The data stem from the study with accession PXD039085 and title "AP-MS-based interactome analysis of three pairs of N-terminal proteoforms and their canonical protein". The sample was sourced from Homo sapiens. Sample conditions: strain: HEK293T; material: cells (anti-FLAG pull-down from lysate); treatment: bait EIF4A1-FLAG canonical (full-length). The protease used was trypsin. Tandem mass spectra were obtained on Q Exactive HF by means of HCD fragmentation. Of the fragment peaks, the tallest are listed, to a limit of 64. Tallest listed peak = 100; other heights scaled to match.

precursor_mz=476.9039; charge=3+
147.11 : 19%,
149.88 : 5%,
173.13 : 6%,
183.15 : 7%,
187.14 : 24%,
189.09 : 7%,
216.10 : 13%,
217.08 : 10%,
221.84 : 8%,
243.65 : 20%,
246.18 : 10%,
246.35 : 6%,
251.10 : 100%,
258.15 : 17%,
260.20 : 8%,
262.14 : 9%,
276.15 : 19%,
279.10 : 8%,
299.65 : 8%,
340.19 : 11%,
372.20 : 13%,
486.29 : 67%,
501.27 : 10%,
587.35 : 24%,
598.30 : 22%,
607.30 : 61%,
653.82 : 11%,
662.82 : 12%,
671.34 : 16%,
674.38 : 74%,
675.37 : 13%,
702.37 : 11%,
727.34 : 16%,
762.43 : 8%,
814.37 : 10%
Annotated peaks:
y1	147.11
y2	276.15
y4	486.29
y4^2	243.65
y6	702.37
y10^2	607.30
y11^2	671.34
b2	216.10
b3	372.20
b5	598.30
b5^2	299.65
b6	727.34
b7	814.37
y2-H2O	258.15
y11-NH3^2	662.82
internal-ES-CO	189.09
internal-ES	217.08
internal-EPL	340.19
Possible identities: {"SQRPEESEPLEK": "99%"}
Mods: none
Elemental formula: C59H97N17O24
Calculated mass: 1427.6892 Da
Explained intensity: 52%
Bond coverage: 9 of 11
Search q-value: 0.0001
Source protein: 5'-nucleotidase domain-containing protein 1 (NT5DC1, Q5TFE4)
Protein positions: 345-356
Precursor neutral mass: 1427.690 Da
Residues whose order the peaks leave open: P4-E5, P9-L10